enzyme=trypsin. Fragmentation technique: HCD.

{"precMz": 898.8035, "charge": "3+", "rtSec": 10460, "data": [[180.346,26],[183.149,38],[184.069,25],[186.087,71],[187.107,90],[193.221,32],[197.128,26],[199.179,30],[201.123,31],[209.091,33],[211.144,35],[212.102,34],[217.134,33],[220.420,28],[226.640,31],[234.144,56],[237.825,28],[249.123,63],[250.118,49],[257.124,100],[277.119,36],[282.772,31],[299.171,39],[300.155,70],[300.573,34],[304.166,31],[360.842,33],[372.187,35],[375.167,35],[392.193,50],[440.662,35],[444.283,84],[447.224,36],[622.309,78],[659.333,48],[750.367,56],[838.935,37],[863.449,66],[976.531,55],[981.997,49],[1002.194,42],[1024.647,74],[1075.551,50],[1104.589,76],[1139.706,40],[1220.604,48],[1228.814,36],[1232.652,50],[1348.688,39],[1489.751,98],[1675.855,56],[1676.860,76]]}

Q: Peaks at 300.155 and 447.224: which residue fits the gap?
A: Here the gap is 147.069, a match for phenylalanine (F) with its residue mass of 147.068.

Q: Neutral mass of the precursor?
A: Subtract 1.00728 from the m/z and multiply the result by 3: 2693.389 Da.

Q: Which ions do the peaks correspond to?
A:
1489.751,y11
622.309,y4
1104.589,y8
1676.860,y13 13C
300.155,b3
863.449,y6
750.367,y5
1675.855,y13
976.531,y7
1232.652,y9
981.997,y16²⁺
447.224,b4

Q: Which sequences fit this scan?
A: GIEFVSVSSLSVEQQQLLQHYFR, 0.99

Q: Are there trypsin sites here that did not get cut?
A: Count: 0.

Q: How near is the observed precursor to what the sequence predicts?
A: Error in ppm: +2.7 (calculated m/z 898.8010).